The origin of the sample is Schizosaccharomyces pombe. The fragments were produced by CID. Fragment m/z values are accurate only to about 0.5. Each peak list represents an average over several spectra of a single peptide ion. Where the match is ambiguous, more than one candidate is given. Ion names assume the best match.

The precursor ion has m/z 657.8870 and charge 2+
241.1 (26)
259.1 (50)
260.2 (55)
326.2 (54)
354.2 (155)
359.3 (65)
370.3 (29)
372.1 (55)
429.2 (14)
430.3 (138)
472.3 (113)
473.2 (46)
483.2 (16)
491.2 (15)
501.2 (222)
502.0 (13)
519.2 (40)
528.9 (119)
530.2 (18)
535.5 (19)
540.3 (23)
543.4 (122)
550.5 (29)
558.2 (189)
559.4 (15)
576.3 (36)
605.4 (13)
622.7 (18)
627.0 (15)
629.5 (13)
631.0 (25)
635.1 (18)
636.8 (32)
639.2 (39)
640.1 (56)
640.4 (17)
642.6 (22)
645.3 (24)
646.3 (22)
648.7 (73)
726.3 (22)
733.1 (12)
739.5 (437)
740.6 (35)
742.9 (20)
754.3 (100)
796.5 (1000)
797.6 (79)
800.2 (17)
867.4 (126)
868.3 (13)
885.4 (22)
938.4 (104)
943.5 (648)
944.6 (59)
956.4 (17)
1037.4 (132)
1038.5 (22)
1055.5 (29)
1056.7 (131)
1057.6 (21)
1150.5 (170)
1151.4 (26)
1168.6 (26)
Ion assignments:
mz,ion
241.1,b(2)-H2O
259.1,b(2)
260.2,y(2)
354.2,b(3)-H2O
359.3,y(3)
370.3,y(7)(2+)
372.1,b(3)
430.3,y(4)
472.3,y(9)(2+)
501.2,b(4)-H2O
519.2,b(4)
528.9,y(10)(2+)
543.4,y(5)
558.2,b(5)-H2O
576.3,b(5)
642.6,y(6)
645.3,a(6)
739.5,y(7)
740.6,y(7) M+1
754.3,b(7)-H2O
796.5,y(8)
797.6,y(8) M+1
867.4,b(8)-H2O
868.3,b(8)-H2O M+1
885.4,b(8)
938.4,b(9)-H2O
943.5,y(9)
944.6,y(9) M+1
1055.5,b(10)
1056.7,y(10)
1057.6,y(10) M+1
Sequence: EEIFGPVLAVIK
Assignment confidence: 99%
Next best: none
Modified residues: none
Matched intensity: 80%
Bonds covered: 9 of 11
Protein: Putative aldehyde dehydrogenase-like protein C9E9.09c (SPAC9E9.09c, O14293)
Position in protein: 400-411